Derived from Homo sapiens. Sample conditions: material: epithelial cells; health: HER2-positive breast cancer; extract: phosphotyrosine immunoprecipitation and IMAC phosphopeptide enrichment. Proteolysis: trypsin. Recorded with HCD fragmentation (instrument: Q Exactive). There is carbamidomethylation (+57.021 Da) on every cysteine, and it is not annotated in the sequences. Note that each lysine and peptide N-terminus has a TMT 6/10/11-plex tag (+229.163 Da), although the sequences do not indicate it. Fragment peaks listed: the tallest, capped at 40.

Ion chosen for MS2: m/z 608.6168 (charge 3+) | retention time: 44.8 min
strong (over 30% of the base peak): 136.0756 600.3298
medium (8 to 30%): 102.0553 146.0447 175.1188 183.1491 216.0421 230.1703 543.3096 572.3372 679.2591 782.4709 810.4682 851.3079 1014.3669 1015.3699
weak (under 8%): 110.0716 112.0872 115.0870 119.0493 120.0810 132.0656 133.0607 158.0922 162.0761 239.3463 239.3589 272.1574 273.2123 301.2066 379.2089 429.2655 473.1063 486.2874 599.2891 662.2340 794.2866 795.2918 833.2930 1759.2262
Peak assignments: y1 +R = 175.1188; y3 +GF = 379.2089; y5 +GY(+79.97) = 679.2591; y6 +D = 794.2866; y7 +G = 851.3079; y8 +Y = 1014.3669; b1 +A = 301.2066; b3 +AG = 429.2655; b4 +G = 486.2874; b5 +G = 543.3096; b6 +G = 600.3298; b8 +PL = 810.4682; y1-NH3 = 158.0922; y5-NH3 = 662.2340; y7-H2O = 833.2930; a1 = 273.2123; a6 = 572.3372; a8 = 782.4709; int. GDGY(+79.97) = 473.1063; imm R-NH3 = 112.0872; imm F = 120.0810; imm Y = 136.0756; imm Y(ph) = 216.0421; cleaved tag = 230.1703; y8 isotope = 1015.3699
Rank 1: AAGGGGPLYGDGY(+79.97)GFR
Confidence in the match: high
Competing matches: none
Formula: C76[13C]4H116N20[15N]O26P | Error: +2.4 ppm | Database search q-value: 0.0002 | Protein's organism: Homo sapiens | Observed mass: 1822.829 Da | Stretches of unproven order: A2-G3, P7-L8, G12-Y13, G14-F15